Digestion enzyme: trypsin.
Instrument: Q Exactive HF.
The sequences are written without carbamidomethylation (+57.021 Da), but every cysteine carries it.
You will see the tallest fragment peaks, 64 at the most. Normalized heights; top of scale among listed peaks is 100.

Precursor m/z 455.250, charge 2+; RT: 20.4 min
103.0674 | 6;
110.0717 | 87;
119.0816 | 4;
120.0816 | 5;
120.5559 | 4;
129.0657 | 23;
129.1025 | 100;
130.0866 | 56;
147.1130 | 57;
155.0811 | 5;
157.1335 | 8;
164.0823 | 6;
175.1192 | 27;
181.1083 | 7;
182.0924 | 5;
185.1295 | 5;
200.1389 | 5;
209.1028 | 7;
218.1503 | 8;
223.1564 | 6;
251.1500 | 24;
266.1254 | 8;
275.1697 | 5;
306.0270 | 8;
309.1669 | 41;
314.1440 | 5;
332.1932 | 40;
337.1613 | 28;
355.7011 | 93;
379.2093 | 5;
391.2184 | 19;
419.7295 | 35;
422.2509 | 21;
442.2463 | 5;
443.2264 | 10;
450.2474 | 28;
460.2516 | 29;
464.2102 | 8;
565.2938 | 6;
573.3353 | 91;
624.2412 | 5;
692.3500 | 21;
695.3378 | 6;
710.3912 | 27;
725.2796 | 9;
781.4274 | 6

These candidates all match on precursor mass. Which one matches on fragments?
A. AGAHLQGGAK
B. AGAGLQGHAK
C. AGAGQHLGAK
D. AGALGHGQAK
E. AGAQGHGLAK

AGAHLQGGAK, listed as A. b and y ions matched to peaks: 15 for A, 9 for B, 10 for C, 9 for D and 9 for E.

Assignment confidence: confident, 99%
Labelled peaks:
m/z 147.1130: y1
m/z 218.1503: y2
m/z 275.1697: y3
m/z 332.1932: y4
m/z 460.2516: y5
m/z 573.3353: y6
m/z 710.3912: y7
m/z 355.7011: y7^2
m/z 781.4274: y8
m/z 391.2184: y8^2
m/z 419.7295: y9^2
m/z 129.0657: b2
m/z 337.1613: b4
m/z 450.2474: b5
m/z 692.3500: b8
m/z 129.1025: y1-H2O
m/z 130.0866: y1-NH3
m/z 200.1389: y2-H2O
m/z 443.2264: y5-NH3
m/z 182.0924: b3-H2O
m/z 309.1669: a4
m/z 422.2509: a5
m/z 181.1083: int(AH-CO)
m/z 209.1028: int(AH)
m/z 223.1564: int(HL-CO)
m/z 251.1500: int(HL)
m/z 266.1254: int(GAH)
m/z 314.1440: int(QGGA)
m/z 379.2093: int(HLQ)
m/z 110.0717: Imm-H